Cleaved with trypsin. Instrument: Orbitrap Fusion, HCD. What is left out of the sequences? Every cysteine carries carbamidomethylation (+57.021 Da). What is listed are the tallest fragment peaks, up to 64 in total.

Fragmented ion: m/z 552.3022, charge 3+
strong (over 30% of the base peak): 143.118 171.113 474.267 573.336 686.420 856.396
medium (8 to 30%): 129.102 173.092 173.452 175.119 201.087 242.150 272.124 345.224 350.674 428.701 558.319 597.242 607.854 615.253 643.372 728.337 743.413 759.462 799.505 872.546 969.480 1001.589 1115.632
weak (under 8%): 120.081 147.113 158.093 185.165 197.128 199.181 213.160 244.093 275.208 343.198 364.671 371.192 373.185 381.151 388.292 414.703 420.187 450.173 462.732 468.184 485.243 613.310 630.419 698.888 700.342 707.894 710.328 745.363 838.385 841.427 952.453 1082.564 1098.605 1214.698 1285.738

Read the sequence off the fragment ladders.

The precursor ion (m/z 552.3022, charge 3+) has a neutral mass of 1653.885 Da.

The y series goes from the C-terminus, and its starting value is water plus a proton (19.018):
y1 175.119: +156.101 = R
y3 345.224: +170.105 = a mass that would fit A + V, or G + L/I
y4 474.267: +129.043 = E
y5 573.336: +99.069 = V
y6 686.420: +113.084 = L/I
y7 799.505: +113.085 = L/I
The gap from the last y ion to the whole peptide (MH+) is 855.39, which corresponds to a gap (residues unknown)

b series, read from the N-terminus, beginning at a proton (1.007):
b2 244.093: +243.086 = a mass that would fit D + Q, or E + N, or G + W
b3 381.151: +137.058 = H
b4 468.184: +87.033 = S
b5 615.253: +147.069 = F
b6 728.337: +113.084 = L/I
b7 856.396: +128.059 = Q
b8 969.480: +113.084 = L/I
b9 1082.564: +113.084 = L/I

Together the steps give [gap 243.086]HSFLQLLVE[gap 170.105]R, with each open stretch written as its mass. L = Leu or Ile.

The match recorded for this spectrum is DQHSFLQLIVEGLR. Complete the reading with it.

DQ weighs 243.086, for the gap of 243.086.
GL weighs 170.106, for the gap of 170.105.
Peptide mass: 1653.884 Da (calculated).

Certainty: 99%
Annotated peaks:
175.119 → y1
345.224 → y3
474.267 → y4
573.336 → y5
686.420 → y6
799.505 → y7
244.093 → b2
381.151 → b3
468.184 → b4
615.253 → b5
728.337 → b6
364.671 → b6++
856.396 → b7
428.701 → b7++
969.480 → b8
485.243 → b8++
1082.564 → b9
158.093 → y1-NH3
450.173 → b4-H2O
597.242 → b5-H2O
710.328 → b6-H2O
838.385 → b7-H2O
420.187 → b7-NH3++
952.453 → b8-NH3
700.342 → a6
185.165 → internal IV-CO
213.160 → internal IV
120.081 → imm. F
Likely interfering peptide: GLAEAVNELEELLKK/3 at m/z 552.65, with y1 147.113, b2 171.113, b3 242.150, y2 275.208, b4 371.192, y3 388.292, y5 630.419, y6 759.462, y7 872.546, y8 1001.589, y9 1115.632, y10 1214.698, y11 1285.738